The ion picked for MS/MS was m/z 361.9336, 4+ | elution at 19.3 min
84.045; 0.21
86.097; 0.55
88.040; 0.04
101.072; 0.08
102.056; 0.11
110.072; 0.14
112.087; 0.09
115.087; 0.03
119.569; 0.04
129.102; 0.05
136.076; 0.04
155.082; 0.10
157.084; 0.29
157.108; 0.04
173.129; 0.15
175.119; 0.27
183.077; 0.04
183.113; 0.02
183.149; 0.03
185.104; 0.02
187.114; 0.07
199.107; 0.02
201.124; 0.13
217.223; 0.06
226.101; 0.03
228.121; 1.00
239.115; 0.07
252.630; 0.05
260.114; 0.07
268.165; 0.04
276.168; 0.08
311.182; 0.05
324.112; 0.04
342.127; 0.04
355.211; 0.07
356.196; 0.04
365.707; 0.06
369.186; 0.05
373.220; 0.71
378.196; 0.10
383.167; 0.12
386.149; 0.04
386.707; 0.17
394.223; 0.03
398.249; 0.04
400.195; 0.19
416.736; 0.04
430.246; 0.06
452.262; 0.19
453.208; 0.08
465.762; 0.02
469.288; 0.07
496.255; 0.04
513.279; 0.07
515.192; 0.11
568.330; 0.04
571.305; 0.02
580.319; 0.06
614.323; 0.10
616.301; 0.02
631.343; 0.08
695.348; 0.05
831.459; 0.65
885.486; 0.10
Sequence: HTM[+15.9949]EVTVYHRR (0.99)
Modified residues: oxidation on M3 | Calculated mass: 1443.7041 Da | Bond coverage: 7 of 10 | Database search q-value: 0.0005 | Organism: Homo sapiens | Order not shown by the fragments: H1-T2, Y8-R10
Marked peaks:
84.045  imm E-18
102.056  imm E
110.072  imm H
112.087  imm R-17
136.076  imm Y
157.108  y1-18
175.119  y1
239.115  b2
365.707  y5(2+)
386.149  b3
400.195  internal-VYH
465.762  y7(2+)
515.192  b4
631.343  y4
831.459  y6

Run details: The sample was obtained from Homo sapiens. Conditions of this sample: extract: MHC class I immunoprecipitated peptides. The peptides went into the measurement without being digested by a protease. Instrument = orbitrap.